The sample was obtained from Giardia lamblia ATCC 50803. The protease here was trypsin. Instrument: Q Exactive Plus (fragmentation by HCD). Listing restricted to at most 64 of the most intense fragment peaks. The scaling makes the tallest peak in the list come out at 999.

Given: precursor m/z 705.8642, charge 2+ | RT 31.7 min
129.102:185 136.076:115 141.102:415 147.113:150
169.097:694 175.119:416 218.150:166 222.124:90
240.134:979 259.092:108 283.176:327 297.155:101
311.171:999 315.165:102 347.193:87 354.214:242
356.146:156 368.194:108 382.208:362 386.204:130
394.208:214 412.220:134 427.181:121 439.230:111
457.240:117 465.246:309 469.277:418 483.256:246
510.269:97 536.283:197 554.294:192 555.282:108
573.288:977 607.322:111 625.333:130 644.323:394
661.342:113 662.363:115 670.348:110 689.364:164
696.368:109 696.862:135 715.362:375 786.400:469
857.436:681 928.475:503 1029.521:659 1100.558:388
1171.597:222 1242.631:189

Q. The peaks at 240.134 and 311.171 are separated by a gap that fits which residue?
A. The gap equals 71.037 and corresponds to alanine (A), which has a residue mass of 71.037.

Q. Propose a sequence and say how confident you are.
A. APAAATAAAAAPEEAK
Conf.: 99%

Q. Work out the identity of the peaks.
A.
y_1: 147.113
y_2: 218.150
y_3: 347.193
y_5: 573.288
y_6: 644.323
y_7: 715.362
y_8: 786.400
y_9: 857.436
y_10: 928.475
y_11: 1029.521
y_12: 1100.558
y_13: 1171.597
y_14: 1242.631
y_15++: 670.348
b_2: 169.097
b_3: 240.134
b_4: 311.171
b_5: 382.208
b_6: 483.256
b_7: 554.294
b_8: 625.333
b_9: 696.368
y_1-H2O: 129.102
y_5-H2O: 555.282
y_15-H2O++: 661.342
b_3-H2O: 222.124
b_6-H2O: 465.246
b_7-H2O: 536.283
b_8-H2O: 607.322
a_2: 141.102
a_4: 283.176
a_5: 354.214
parent-H2O++: 696.862
int. EE: 259.092
int. AAAT: 315.165
int. PEE: 356.146
int. PAAAT: 412.220
int. APEE: 427.181

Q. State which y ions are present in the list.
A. y1, y2, y3, y5, y6, y7, y8, y9, y10, y11, y12, y13, y14 and y15.

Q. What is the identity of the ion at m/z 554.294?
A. It is b_7 at m/z 554.294: the first 7 residues (APAAATA), charge 1+.

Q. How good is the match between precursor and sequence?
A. The deviation from the calculated m/z of 705.8648 is -0.9 ppm.

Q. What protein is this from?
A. 60S acidic ribosomal protein P0 (GL50803_0017054, A8BNT0, Giardia intestinalis), residues 281 to 296.